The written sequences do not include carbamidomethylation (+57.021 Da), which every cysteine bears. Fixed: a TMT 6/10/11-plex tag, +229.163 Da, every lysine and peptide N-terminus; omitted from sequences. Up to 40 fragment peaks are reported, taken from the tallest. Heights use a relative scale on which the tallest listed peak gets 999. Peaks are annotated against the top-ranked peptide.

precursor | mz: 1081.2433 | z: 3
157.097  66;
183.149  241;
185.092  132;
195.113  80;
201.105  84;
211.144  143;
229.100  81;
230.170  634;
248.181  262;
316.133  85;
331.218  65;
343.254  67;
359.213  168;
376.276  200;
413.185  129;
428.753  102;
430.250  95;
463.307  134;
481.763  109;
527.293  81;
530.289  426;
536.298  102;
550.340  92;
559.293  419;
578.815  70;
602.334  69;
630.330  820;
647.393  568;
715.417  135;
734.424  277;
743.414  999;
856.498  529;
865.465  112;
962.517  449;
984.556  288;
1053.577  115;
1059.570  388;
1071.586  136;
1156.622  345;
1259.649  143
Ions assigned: y_1 at 376.276, y_2 at 463.307, y_3 at 550.340, y_4 at 647.393, y_5 at 734.424, y_6 at 865.465, y_7 at 962.517, y_7^2 at 481.763, y_8 at 1059.570, y_8^2 at 530.289, y_9 at 1156.622, y_9^2 at 578.815, b_1 at 359.213, b_2 at 430.250, b_3 at 559.293, b_4 at 630.330, b_5 at 743.414, b_6 at 856.498, b_7 at 984.556, b_8 at 1071.586, b_10 at 1259.649, b_8-H2O at 1053.577, a_1 at 331.218, a_4 at 602.334, a_5 at 715.417, int(SP-CO) at 157.097, int(PI-CO) at 183.149, int(SP) at 185.092, int(PP) at 195.113, int(PM-CO) at 201.105, int(PI) at 211.144, int(PM) at 229.100, int(PMS) at 316.133, int(PPMS) at 413.185, whole tag at 230.170
Candidates, best first:
- EAEALLQSMGLTTDSPIVPPPMSPSSK (confidence 0.99)
PTMs: only the fixed ones | Calculated monoisotopic mass: 3240.7027 Da

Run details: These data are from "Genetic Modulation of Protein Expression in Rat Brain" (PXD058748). Organism(s): Rattus norvegicus. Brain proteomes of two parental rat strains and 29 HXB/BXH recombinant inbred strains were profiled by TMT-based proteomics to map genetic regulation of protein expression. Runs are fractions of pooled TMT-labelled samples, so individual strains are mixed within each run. The sample: material: whole brain. Protease for the digest: trypsin. Fragmentation: HCD; instrument: Orbitrap Fusion.